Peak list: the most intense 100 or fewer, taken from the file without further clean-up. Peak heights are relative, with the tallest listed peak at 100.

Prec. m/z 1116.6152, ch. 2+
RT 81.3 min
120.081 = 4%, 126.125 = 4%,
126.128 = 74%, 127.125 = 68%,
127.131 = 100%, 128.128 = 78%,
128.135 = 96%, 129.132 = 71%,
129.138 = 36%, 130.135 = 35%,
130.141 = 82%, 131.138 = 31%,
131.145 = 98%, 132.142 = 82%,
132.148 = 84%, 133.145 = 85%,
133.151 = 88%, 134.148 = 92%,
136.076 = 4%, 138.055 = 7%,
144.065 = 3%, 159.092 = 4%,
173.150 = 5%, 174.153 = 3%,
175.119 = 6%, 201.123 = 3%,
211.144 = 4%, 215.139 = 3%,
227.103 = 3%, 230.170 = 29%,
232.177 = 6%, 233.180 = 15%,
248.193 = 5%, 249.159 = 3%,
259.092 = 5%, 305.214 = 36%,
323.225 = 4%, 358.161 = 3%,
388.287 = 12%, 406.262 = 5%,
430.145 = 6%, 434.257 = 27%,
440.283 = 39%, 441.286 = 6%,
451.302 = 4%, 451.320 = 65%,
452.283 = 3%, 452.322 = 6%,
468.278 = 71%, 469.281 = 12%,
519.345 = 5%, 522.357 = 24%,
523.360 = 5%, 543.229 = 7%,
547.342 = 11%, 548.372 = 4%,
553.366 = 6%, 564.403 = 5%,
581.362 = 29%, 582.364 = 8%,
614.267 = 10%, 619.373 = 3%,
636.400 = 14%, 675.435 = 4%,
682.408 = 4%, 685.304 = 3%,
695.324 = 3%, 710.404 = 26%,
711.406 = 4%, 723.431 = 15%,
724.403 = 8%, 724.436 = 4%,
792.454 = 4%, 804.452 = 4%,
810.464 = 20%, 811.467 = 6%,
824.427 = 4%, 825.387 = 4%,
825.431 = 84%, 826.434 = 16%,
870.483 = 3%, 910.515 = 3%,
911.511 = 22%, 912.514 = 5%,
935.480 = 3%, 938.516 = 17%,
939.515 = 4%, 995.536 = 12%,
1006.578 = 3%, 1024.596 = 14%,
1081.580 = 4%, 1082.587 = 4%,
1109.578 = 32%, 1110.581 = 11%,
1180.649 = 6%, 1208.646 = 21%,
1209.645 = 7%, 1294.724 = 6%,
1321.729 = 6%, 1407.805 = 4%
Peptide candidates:
- [TMTpro]-YLEDLGNVLTSSNAK[TMTpro]	90%
Elemental formula: C86[13C]14H164N20[15N]4O32
Theoretical neutral mass: 2231.2295 Da
Explained intensity: 89%
Bonds covered: 14 of 14
Neutral mass: 2231.216 Da
Order taken from the database: none
Fragment matches: {"126.125": "tag reporter", "126.128": "tag reporter", "127.125": "tag reporter", "127.131": "tag reporter", "128.128": "tag reporter", "128.135": "tag reporter", "129.132": "tag reporter", "129.138": "tag reporter", "130.135": "tag reporter", "130.141": "tag reporter", "131.138": "tag reporter", "131.145": "tag reporter", "132.142": "tag reporter", "132.148": "tag reporter", "133.145": "tag reporter", "133.151": "tag reporter", "134.148": "tag reporter", "136.076": "immonium Y", "215.139": "int LT", "305.214": "intact tag", "358.161": "int LED", "440.283": "a1", "441.286": "a1 M+1", "451.320": "y1", "452.322": "y1 M+1", "468.278": "b1", "469.281": "b1 M+1", "522.357": "y2", "523.360": "y2 M+1", "553.366": "a2", "581.362": "b2", "582.364": "b2 M+1", "619.373": "y3-NH3", "636.400": "y3", "682.408": "a3", "710.404": "b3", "711.406": "b3 M+1", "723.431": "y4", "724.436": "y4 M+1", "792.454": "y5-H2O", "810.464": "y5", "811.467": "y5 M+1", "825.431": "b4", "826.434": "b4 M+1", "910.515": "a5", "911.511": "y6", "912.514": "y6 M+1", "938.516": "b5", "939.515": "b5 M+1", "995.536": "b6", "1006.578": "y7-H2O", "1024.596": "y7", "1081.580": "a7", "1082.587": "a7 M+1", "1109.578": "b7", "1110.581": "b7 M+1", "1180.649": "a8", "1208.646": "b8", "1209.645": "b8 M+1", "1294.724": "y10", "1321.729": "b9", "1407.805": "y11"}

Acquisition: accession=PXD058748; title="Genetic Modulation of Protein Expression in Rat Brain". The sample was sourced from Rattus norvegicus. Experimental condition: material: whole brain. The digesting enzyme was trypsin. Acquired on Orbitrap Fusion with HCD.